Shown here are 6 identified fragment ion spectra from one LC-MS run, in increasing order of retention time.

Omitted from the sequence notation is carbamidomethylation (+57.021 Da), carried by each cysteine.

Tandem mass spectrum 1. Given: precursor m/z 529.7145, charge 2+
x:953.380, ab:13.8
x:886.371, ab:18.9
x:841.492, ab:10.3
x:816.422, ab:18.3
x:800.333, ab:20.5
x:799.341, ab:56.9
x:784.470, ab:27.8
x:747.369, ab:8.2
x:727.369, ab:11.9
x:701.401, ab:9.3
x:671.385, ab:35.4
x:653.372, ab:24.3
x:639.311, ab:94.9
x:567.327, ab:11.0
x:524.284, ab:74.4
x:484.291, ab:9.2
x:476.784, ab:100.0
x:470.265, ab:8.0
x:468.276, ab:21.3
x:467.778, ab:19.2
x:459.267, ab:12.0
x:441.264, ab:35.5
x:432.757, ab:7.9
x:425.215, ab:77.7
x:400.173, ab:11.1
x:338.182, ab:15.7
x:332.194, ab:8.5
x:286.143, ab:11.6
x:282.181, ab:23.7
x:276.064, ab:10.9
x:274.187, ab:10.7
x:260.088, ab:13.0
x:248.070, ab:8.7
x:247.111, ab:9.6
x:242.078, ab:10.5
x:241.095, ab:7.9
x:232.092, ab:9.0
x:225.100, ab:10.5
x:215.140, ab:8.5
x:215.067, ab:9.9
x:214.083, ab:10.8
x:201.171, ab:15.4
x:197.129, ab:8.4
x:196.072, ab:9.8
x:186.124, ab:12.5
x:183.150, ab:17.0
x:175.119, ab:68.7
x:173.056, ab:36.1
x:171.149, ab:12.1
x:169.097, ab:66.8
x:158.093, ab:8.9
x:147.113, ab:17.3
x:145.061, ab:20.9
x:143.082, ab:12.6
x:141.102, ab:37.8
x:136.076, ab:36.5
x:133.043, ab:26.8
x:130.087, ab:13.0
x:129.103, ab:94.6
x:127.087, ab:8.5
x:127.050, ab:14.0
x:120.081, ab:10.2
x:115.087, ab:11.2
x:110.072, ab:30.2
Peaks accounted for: 175.119 y1 +R; 338.182 y2 +Y; 425.215 y3 +S; 524.284 y4 +V; 639.311 y5 +D; 799.341 y6 +C; 400.173 y6^2; 886.371 y7 +S; 173.056 b2 +DG; 260.088 b3 +S; 158.093 y1-17; 242.078 b3-18; 145.061 a2; 232.092 a3; 133.043 imm(C(cam)); 136.076 imm(Y)
Peptide candidates:
1. DGSCDVSYR, probability 99%
Modified residues: only the fixed ones

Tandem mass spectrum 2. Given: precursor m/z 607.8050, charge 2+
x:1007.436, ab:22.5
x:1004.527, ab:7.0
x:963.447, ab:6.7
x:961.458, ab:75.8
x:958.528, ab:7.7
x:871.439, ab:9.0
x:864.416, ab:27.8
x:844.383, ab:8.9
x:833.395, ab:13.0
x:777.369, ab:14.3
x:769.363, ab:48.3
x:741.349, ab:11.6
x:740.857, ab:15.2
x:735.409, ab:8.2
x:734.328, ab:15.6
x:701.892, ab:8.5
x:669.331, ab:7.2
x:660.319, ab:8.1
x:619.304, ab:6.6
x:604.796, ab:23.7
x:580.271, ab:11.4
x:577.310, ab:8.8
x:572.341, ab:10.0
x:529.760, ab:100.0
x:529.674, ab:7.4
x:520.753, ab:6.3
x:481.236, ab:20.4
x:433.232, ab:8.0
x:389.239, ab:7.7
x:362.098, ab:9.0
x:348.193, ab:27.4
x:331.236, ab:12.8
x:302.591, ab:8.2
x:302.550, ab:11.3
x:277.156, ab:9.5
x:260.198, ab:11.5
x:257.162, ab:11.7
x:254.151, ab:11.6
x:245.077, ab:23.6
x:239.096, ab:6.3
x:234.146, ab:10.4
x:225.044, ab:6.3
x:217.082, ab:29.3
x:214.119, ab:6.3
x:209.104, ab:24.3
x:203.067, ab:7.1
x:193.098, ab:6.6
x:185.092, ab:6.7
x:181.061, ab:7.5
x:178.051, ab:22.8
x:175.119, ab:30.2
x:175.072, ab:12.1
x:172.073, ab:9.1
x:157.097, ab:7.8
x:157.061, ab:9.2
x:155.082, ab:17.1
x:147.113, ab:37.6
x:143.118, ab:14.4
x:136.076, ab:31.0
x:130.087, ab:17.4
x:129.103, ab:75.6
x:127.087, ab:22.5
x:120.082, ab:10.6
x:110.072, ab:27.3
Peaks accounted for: 147.113 y1 +K; 234.146 y2 +S; 619.304 y6; 777.369 y8 +SA; 864.416 y9 +S; 961.458 y10 +P; 481.236 y10^2; 529.760 y11^2 +P; 157.097 b2 +VG; 254.151 b3 +P; 130.087 y1-17; 520.753 y11-18^2; 963.447 b11-18; 129.103 a2
Peptide candidates:
1. VGPPSSAADQASK, probability 99%
Modified residues: none

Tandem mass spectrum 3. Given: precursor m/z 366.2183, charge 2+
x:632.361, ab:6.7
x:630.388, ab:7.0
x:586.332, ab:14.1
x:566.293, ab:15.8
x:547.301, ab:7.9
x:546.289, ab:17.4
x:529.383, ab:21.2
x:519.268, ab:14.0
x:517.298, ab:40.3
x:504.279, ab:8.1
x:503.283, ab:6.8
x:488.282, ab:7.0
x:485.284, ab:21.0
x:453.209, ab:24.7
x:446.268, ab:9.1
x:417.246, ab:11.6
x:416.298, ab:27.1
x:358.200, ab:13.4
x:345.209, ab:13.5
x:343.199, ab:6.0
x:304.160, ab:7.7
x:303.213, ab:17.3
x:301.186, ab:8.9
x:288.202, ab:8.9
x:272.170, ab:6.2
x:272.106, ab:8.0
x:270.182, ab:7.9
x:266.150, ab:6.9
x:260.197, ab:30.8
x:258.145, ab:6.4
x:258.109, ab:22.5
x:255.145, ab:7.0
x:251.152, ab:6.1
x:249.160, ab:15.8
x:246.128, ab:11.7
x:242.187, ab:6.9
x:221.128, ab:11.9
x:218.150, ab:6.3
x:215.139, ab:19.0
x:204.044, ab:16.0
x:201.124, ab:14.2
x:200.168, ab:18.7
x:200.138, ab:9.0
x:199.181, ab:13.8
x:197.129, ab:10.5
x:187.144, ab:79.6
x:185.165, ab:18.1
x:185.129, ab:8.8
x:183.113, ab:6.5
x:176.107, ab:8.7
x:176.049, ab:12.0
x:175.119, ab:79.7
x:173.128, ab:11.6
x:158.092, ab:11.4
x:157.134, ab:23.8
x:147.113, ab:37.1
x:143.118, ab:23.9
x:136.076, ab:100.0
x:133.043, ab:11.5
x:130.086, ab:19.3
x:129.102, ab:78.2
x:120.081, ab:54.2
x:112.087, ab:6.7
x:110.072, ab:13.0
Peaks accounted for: 147.113 y1 +K; 260.197 y2 +L; 517.298 y5 +AAD; 630.388 y6 +L; 215.139 b2 +TL; 129.102 y1-18; 130.086 y1-17; 242.187 y2-18; 358.200 y3-17; 197.129 b2-18; 187.144 a2; 258.109 internal AAD
Peptide candidates:
1. TLAADLK, probability 98%
Modified residues: none

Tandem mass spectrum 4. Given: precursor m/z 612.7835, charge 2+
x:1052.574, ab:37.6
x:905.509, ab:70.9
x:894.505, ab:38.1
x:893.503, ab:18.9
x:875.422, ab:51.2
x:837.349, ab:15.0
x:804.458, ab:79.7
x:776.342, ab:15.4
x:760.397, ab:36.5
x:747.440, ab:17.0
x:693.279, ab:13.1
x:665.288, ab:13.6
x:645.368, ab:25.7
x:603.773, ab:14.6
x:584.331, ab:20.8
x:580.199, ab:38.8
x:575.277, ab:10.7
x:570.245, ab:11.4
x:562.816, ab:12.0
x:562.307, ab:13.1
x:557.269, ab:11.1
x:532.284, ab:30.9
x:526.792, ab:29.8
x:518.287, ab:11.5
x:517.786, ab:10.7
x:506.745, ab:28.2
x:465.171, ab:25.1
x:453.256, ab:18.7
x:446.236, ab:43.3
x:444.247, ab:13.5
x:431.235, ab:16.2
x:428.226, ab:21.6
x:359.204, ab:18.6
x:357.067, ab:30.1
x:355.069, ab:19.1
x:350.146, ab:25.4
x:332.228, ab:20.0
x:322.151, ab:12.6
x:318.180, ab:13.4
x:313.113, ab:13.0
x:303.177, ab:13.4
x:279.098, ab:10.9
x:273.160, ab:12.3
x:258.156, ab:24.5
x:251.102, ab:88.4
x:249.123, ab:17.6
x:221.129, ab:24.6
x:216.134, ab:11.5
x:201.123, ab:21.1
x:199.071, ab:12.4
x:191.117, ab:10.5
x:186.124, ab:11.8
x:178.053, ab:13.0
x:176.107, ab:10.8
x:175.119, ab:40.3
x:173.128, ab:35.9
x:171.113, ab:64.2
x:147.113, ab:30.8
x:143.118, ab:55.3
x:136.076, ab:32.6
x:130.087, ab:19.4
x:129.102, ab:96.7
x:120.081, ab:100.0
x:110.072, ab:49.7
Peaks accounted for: 175.119 y1 +R; 303.177 y2 +Q; 431.235 y3 +Q; 532.284 y4 +T; 645.368 y5 +L; 760.397 y6 +D; 875.422 y7 +D; 506.745 y8^2 +H; 557.269 y9^2 +T; 350.146 b3 +[Gln->pyro-Glu]-QTH; 465.171 b4 +D; 580.199 b5 +D; 693.279 b6 +L; 322.151 a3; 665.288 a6; 603.773 precursor-18^2; 110.072 imm(H)
Peptide candidates:
1. [Gln->pyro-Glu]-QTHDDLTQQR, probability 99%
Modified residues: cyclisation to pyroglutamate on the N-terminus

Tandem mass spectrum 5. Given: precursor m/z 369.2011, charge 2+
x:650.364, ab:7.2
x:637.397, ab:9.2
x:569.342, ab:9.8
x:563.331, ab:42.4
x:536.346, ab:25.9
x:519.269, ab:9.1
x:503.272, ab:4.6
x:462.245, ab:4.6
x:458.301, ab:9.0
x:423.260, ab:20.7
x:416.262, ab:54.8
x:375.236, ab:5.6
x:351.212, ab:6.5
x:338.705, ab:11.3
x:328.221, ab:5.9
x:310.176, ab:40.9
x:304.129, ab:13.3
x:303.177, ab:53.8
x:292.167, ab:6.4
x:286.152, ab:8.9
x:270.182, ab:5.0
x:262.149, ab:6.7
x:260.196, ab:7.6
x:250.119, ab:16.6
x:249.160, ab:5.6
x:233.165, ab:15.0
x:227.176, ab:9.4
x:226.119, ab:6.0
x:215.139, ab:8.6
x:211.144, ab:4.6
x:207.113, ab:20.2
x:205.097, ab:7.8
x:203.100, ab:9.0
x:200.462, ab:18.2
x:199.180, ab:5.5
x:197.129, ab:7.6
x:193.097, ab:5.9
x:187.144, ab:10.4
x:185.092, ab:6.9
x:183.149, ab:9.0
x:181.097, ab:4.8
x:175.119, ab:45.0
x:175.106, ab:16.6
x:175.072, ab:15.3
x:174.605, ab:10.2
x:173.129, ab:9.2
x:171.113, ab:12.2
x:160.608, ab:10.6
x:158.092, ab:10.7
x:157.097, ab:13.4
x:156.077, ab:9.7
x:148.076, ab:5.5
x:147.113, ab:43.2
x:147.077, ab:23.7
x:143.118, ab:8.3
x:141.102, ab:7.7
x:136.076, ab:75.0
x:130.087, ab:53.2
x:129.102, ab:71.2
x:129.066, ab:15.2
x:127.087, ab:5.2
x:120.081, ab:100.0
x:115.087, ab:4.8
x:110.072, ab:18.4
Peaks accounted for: 175.119 y1 +R; 303.177 y3 +GA; 416.262 y4 +L; 563.331 y5 +F; 650.364 y6 +S; 175.072 b2 +SS; 158.092 y1-17; 286.152 y3-17; 304.129 b3-18; 147.077 a2; 120.081 imm(F)
Peptide candidates:
1. SSFLGAR, probability 99%
Modified residues: none

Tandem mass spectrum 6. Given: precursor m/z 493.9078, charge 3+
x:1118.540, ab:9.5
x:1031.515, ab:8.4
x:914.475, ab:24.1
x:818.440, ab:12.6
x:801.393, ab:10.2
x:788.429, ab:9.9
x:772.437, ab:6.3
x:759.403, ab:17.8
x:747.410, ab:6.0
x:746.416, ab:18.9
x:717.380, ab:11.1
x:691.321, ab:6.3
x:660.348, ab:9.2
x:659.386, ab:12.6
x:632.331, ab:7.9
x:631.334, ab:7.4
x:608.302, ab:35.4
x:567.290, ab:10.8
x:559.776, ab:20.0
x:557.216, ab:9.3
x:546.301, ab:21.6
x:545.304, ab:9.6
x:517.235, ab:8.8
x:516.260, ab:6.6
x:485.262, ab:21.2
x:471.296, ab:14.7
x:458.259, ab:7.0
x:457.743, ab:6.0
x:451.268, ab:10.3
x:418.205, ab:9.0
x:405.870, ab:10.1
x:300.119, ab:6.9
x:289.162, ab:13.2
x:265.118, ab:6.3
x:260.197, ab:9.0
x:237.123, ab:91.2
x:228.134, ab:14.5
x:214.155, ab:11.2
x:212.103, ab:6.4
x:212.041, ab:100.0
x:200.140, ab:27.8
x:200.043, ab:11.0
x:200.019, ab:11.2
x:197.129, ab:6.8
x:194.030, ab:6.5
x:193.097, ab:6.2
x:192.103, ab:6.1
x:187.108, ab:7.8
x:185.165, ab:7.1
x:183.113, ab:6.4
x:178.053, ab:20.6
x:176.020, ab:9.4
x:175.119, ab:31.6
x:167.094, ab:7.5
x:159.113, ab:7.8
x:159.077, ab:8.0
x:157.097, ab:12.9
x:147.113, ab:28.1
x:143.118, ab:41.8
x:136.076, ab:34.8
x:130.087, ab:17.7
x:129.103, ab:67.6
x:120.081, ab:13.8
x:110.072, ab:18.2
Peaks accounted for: 175.119 y1 +R; 289.162 y2 +N; 418.205 y3 +E; 546.301 y4 +K; 659.386 y5 +I; 788.429 y6 +E; 1031.515 y8 +DQ; 516.260 y8^2; 1118.540 y9 +S; 559.776 y9^2; 608.302 y10^2 +P; 405.870 y10^3; 265.118 b2 +TY; 237.123 a2; 300.119 internal PSD; 136.076 imm(Y)
Peptide candidates:
1. TYPSDQEIKENR, probability 99%
Modified residues: none

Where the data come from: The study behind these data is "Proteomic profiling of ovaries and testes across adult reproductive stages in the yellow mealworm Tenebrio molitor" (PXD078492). The sample comes from Tenebrio molitor. Sample details: material: ovary; time: 1 days post-eclosion. The protease here was trypsin. Instrument: Q Exactive HF, HCD.